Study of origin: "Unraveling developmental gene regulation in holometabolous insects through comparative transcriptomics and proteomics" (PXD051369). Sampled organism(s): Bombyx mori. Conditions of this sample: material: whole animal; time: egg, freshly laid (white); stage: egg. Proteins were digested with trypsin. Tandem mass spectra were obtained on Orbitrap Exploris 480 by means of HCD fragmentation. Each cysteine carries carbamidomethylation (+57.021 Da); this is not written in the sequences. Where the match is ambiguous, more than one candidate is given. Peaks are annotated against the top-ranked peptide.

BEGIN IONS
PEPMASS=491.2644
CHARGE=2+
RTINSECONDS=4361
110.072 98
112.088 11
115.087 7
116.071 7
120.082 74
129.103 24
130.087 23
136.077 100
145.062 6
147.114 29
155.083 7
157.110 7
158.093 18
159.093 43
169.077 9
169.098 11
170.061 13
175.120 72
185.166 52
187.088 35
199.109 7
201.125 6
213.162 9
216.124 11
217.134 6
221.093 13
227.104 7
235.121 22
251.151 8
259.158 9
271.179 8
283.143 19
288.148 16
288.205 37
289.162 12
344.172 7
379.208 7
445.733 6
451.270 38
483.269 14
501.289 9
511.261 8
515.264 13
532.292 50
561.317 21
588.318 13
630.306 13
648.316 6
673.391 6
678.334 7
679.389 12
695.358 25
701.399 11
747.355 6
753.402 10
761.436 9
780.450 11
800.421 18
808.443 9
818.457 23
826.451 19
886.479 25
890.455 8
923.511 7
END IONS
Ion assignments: 136.077 [imm(Y)], 175.120 [y1], 159.093 [imm(W)], 818.457 [y7], 561.317 [y4], 158.093 [y1-NH3], 221.093 [b2], 112.088 [imm(R-NH3)], 761.436 [y6], 157.110 [y1-H2O], 344.172 [y2-NH3]
Top hit: YGSITVWR 0.95
Calculated mass: 980.5080 Da | Precursor error: +6.4 ppm | Explained intensity: 26% | Bonds covered: 4 of 7 | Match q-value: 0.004 | Protein: Serine/threonine-protein phosphatase (A0A8R1WJ31) | Location: 134-141